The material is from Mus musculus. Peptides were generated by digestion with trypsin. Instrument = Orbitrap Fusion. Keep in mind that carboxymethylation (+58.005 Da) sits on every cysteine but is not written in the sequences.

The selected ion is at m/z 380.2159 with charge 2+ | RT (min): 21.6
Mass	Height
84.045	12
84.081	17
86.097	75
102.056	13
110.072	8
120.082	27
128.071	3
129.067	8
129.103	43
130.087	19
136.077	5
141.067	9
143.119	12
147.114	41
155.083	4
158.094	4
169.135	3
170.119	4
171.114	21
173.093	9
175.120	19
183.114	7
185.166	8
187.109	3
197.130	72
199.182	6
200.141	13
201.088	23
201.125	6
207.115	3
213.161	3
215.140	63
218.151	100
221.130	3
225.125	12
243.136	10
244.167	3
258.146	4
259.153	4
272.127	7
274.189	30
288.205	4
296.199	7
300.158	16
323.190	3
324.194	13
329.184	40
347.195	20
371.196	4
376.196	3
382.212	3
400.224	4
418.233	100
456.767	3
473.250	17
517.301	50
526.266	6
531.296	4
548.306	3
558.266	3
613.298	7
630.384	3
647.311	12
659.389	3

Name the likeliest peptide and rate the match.
1. ELVAEAK (confidence 98%)

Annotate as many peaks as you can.
mz,ion
84.05,immonium E-H2O
84.08,immonium K-NH3
86.10,immonium L/I
102.06,a1
129.10,y1-H2O
130.09,y1-NH3
143.12,internal-VA-CO
147.11,y1
171.11,internal-VA
173.09,internal-AE-CO
185.17,internal-LV-CO
200.14,y2-H2O
201.09,internal-AE
201.13,y2-NH3
213.16,internal-LV
215.14,a2
218.15,y2
225.13,b2-H2O
243.14,b2
259.15,y5++
272.13,internal-AEA
300.16,internal-VAE
324.19,b3-H2O
329.18,y3-H2O
347.20,y3
371.20,internal-VAEA
400.22,y4-H2O
418.23,y4
517.30,y5
630.38,y6

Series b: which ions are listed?
b2.

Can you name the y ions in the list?
y1, y2, y3, y4, y5 and y6.

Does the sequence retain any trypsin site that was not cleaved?
No, none.

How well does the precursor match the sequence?
Computed m/z 380.2160, giving -0.2 ppm error.